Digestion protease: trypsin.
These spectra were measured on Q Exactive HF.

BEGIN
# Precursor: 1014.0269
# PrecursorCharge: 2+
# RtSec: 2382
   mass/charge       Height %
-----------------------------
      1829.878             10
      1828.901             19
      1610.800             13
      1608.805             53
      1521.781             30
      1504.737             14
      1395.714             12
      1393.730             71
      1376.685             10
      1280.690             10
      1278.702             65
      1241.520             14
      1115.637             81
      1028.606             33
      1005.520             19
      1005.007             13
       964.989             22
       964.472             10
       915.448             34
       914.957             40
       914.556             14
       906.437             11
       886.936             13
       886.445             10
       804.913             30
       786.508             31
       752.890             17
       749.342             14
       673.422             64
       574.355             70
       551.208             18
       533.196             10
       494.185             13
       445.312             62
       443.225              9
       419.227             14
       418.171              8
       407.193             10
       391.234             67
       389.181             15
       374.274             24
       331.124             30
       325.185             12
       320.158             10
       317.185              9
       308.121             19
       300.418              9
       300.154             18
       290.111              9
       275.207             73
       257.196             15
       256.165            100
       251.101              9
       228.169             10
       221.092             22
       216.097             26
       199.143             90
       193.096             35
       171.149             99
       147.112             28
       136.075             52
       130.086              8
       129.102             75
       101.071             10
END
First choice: VVGYSQDYSNQIVEAVKK
P(correct): 0.99
Elemental formula: C90H143N23O30 | Theoretical neutral mass: 2026.0371 Da | Error: +1.0 ppm | Matched intensity: 85% | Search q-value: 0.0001
Labelled peaks:
147.112  y1
275.207  y2
374.274  y3
445.312  y4
574.355  y5
673.422  y6
786.508  y7
914.556  y8
1028.606  y9
1115.637  y10
1278.702  y11
1393.730  y12
1521.781  y13
1608.805  y14
804.913  y14^2
886.445  y15^2
1828.901  y16
914.957  y16^2
199.143  b2
256.165  b3
419.227  b4
749.342  b7
129.102  y1-H2O
130.086  y1-NH3
257.196  y2-H2O
752.890  y13-NH3^2
906.437  y16-NH3^2
171.149  a2
228.169  a3
391.234  a4
193.096  int(GY-CO)
216.097  int(SQ)
221.092  int(GY)
251.101  int(YS)
290.111  int(GYS-H2O)
300.154  int(VEA)
308.121  int(GYS)
320.158  int(VGY)
331.124  int(SQD)
407.193  int(VGYS)
443.225  int(SNQI)
494.185  int(YSQD)
101.071  imm. Q
136.075  imm. Y